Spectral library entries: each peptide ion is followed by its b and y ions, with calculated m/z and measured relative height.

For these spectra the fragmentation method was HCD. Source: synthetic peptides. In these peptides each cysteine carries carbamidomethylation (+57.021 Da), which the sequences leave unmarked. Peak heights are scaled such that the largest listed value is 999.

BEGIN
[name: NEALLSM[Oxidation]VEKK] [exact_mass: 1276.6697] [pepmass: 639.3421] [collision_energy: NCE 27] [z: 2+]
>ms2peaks
147.113 = 113 <y1+>
244.093 = 918 <b2+>
275.208 = 240 <y2+>
315.130 = 999 <b3+>
404.250 = 68 <y3+>
425.739 = 28 <y7++>
428.214 = 406 <b4+>
482.281 = 40 <y8++>
503.319 = 55 <y4+>
517.799 = 415 <y9++>
541.298 = 107 <b5+>
582.321 = 155 <y10++>
628.330 = 31 <b6+>
650.354 = 91 <y5+>
737.386 = 551 <y6+>
775.365 = 14 <b7+>
850.470 = 673 <y7+>
874.434 = 32 <b8+>
963.554 = 455 <y8+>
1003.477 = 56 <b9+>
1034.591 = 446 <y9+>
1131.571 = 24 <b10+>
END

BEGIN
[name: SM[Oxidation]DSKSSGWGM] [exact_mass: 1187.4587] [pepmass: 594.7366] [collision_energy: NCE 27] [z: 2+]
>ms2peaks
150.058 = 503 <y1+>
207.080 = 842 <y2+>
235.075 = 404 <b2+>
350.102 = 97 <b3+>
393.159 = 82 <y3+>
437.134 = 79 <b4+>
477.703 = 345 <y9++>
491.700 = 169 <b9++>
520.211 = 260 <b10++>
652.261 = 85 <b6+>
739.293 = 97 <b7+>
752.340 = 100 <y7+>
796.314 = 195 <b8+>
839.372 = 219 <y8+>
954.399 = 999 <y9+>
982.393 = 593 <b9+>
1039.415 = 344 <b10+>
END

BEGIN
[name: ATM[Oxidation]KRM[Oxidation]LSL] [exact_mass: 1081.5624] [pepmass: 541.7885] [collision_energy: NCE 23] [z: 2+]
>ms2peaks
132.102 = 246 <y1+>
173.092 = 102 <b2+>
219.134 = 117 <y2+>
432.725 = 612 <b7++>
455.746 = 397 <y7++>
476.241 = 999 <b8++>
506.270 = 261 <y8++>
604.324 = 80 <b5+>
635.354 = 121 <y5+>
751.359 = 72 <b6+>
763.449 = 161 <y6+>
910.485 = 169 <y7+>
END

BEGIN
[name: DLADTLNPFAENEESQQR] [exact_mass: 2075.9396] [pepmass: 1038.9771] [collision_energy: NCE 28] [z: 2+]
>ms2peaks
175.119 = 44 <y1+>
229.118 = 85 <b2+>
300.155 = 77 <b3+>
303.178 = 49 <y2+>
415.182 = 94 <b4+>
431.236 = 39 <y3+>
516.230 = 266 <b5+>
518.268 = 123 <y4+>
629.314 = 194 <b6+>
647.311 = 76 <y5+>
667.802 = 116 <y11++>
724.824 = 93 <y12++>
743.357 = 169 <b7+>
776.353 = 65 <y6+>
781.366 = 12 <y13++>
831.890 = 14 <y14++>
840.410 = 14 <b8+>
890.396 = 178 <y7+>
924.922 = 10 <y16++>
987.478 = 14 <b9+>
1019.439 = 209 <y8+>
1058.515 = 26 <b10+>
1090.476 = 187 <y9+>
1187.558 = 12 <b11+>
1237.544 = 88 <y10+>
1334.597 = 999 <y11+>
1430.643 = 10 <b13+>
1448.640 = 311 <y12+>
1561.724 = 43 <y13+>
END

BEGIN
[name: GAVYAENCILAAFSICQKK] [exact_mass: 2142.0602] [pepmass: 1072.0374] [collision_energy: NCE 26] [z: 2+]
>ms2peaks
228.134 = 220 <b3+>
563.297 = 521 <y4+>
763.413 = 493 <y6+>
841.424 = 121 <y14++>
865.351 = 162 <b8+>
910.482 = 558 <y7+>
958.474 = 481 <y16++>
981.519 = 723 <y8+>
1008.008 = 177 <y17++>
1052.556 = 999 <y9+>
1091.519 = 176 <b10+>
1162.556 = 169 <b11+>
1165.640 = 603 <y10+>
1233.593 = 199 <b12+>
1278.724 = 178 <y11+>
1552.797 = 181 <y13+>
END

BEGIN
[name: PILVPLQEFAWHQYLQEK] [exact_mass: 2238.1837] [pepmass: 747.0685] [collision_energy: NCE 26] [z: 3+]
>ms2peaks
147.113 = 47 <y1+>
211.144 = 497 <b2+>
276.155 = 25 <y2+>
324.228 = 622 <b3+>
404.214 = 35 <y3+>
423.297 = 311 <b4+>
473.243 = 19 <y7++>
517.298 = 33 <y4+>
566.283 = 16 <y8++>
675.336 = 29 <y10++>
680.361 = 32 <y5+>
716.393 = 12 <b12++>
803.886 = 34 <y12++>
808.420 = 40 <y6+>
860.428 = 27 <y13++>
908.954 = 999 <y14++>
945.479 = 46 <y7+>
958.489 = 201 <y15++>
1015.031 = 313 <y16++>
1071.573 = 54 <y17++>
1131.558 = 24 <y8+>
1202.595 = 22 <y9+>
1349.664 = 21 <y10+>
END